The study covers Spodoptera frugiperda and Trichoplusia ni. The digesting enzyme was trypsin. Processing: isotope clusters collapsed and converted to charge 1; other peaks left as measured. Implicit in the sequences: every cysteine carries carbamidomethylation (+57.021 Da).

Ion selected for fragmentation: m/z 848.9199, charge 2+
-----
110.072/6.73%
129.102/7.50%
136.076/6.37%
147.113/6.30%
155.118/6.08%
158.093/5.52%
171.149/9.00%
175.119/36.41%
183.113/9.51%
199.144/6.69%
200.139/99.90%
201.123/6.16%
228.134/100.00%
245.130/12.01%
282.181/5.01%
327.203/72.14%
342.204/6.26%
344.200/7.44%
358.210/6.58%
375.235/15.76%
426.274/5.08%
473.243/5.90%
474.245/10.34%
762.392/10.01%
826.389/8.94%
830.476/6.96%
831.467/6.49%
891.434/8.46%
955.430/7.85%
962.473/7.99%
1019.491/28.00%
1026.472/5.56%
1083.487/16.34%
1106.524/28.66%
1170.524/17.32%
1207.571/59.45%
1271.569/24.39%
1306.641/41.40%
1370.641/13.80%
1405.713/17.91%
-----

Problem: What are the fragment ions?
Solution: {"175.119": "y1", "826.389": "y6", "955.430": "y7", "1026.472": "y8", "1083.487": "y9", "1170.524": "y10", "1271.569": "y11", "1370.641": "y12", "228.134": "b2", "327.203": "b3", "426.274": "b4", "158.093": "y1-NH3", "762.392": "y6-CH4SO", "891.434": "y7-CH4SO", "962.473": "y8-CH4SO", "1019.491": "y9-CH4SO", "1106.524": "y10-CH4SO", "1207.571": "y11-CH4SO", "1306.641": "y12-CH4SO", "1405.713": "y13-CH4SO", "200.139": "a2", "171.149": "int VV-CO", "183.113": "int VT-H2O", "199.144": "int VV", "201.123": "int VT", "136.076": "Y immonium"}

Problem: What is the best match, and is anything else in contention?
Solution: NIVVTSGAENYM[Oxidation]QVR
Estimated probability: 99%

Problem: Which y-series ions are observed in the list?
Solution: y1, y6, y7, y8, y9, y10, y11 and y12.

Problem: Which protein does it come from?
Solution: Ribonuclease P protein subunit p30 (LOC118268496, A0A2H1WQR8, Spodoptera frugiperda), residues 188 to 202.

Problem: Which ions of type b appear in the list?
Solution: b2, b3 and b4.